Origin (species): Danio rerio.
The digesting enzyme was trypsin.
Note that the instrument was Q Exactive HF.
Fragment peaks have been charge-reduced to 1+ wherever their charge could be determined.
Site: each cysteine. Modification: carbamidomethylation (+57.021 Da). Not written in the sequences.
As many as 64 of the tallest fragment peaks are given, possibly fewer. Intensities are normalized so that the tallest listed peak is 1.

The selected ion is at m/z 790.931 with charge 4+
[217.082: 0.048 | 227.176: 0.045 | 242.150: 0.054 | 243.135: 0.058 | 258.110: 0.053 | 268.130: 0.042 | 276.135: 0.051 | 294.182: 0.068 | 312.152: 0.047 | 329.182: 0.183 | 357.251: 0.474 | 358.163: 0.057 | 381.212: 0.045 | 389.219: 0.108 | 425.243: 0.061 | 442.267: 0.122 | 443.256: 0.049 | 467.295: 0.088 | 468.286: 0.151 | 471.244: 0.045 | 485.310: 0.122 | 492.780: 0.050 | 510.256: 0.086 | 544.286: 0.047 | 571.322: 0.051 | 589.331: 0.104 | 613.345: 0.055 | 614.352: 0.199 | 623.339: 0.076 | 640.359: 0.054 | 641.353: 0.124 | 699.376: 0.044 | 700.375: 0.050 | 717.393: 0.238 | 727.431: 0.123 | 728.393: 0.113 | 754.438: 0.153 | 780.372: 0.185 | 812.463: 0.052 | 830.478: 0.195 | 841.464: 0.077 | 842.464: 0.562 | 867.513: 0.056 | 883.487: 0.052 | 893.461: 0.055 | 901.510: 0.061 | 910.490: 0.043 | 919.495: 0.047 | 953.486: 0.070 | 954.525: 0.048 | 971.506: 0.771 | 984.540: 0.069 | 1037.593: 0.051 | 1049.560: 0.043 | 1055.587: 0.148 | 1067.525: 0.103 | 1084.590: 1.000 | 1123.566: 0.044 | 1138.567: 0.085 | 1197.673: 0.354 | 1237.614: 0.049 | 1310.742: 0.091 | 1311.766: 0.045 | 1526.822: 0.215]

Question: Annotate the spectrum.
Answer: 357.251 [y(3)+], 485.310 [y(4)+], 614.352 [y(5)+], 727.431 [y(6)+], 842.464 [y(7)+], 971.506 [y(8)+], 1084.590 [y(9)+], 1197.673 [y(10)+], 1310.742 [y(11)+], 1526.822 [y(13)+], 329.182 [b(3)+], 442.267 [b(4)+], 589.331 [b(5)+], 717.393 [b(6)+], 830.478 [b(7)+], 901.510 [b(8)+], 467.295 [y(4)-H2O+], 468.286 [y(4)-NH3+], 953.486 [y(8)-H2O+], 954.525 [y(17)-NH3++], 312.152 [b(3)-NH3+], 425.243 [b(4)-NH3+], 571.322 [b(5)-H2O+], 699.376 [b(6)-H2O+], 700.375 [b(6)-NH3+], 812.463 [b(7)-H2O+], 984.540 [b(9)-H2O+], 1055.587 [b(10)-H2O+], 217.082 [internal-SE], 227.176 [internal-LI], 242.150 [internal-QL], 243.135 [internal-EL], 258.110 [internal-EQ], 276.135 [internal-FQ], 358.163 [internal-IED], 389.219 [internal-QLF], 471.244 [internal-IIED], 641.353 [internal-PTLSEL]

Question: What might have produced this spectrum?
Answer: TVQLFQIATAYSPTLSELIIEDIEQPIK [almost certain, 99%]

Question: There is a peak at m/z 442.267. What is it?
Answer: The ion observed at m/z 442.267 is b(4)+. It represents the first 4 residues (TVQL), charge 1+.

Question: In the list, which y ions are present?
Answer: y3, y4, y5, y6, y7, y8, y9, y10, y11 and y13.